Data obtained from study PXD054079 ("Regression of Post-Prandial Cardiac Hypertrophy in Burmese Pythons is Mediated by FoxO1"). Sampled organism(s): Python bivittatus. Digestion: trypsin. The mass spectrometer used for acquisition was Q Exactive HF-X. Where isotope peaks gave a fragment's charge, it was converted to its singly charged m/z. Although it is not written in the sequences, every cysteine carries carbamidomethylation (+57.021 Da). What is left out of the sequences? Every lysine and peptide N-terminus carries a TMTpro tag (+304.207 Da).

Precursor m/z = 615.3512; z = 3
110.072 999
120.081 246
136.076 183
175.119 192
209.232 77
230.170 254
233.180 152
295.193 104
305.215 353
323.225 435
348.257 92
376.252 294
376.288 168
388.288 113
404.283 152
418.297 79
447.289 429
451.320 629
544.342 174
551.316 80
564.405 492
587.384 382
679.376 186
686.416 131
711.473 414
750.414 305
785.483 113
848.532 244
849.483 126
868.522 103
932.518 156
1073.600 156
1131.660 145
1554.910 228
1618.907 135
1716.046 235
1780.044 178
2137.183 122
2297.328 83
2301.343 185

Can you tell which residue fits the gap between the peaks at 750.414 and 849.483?
A gap of 99.069 fits valine (V), residue mass 99.068.

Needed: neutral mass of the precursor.
The m/z less the proton mass (1.00728), all multiplied by 3, is 1843.032 Da.

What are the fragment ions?
451.320 -> y1; 564.405 -> y2; 711.473 -> y3; 848.532 -> y4; 404.283 -> b1; 551.316 -> b2; 679.376 -> b3; 750.414 -> b4; 849.483 -> b5; 686.416 -> b4-CH4SO; 785.483 -> b5-CH4SO; 932.518 -> b6-CH4SO; 376.288 -> a1; 110.072 -> H immonium; 120.081 -> F immonium; 305.215 -> intact tag

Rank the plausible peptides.
VM[+15.9949]QAVM[+15.9949]HFLK (99%)

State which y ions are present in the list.
y1, y2, y3 and y4.

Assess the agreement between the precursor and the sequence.
Expected m/z 615.3521; deviation -1.5 ppm.

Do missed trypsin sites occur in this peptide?
Missed cleavages: none.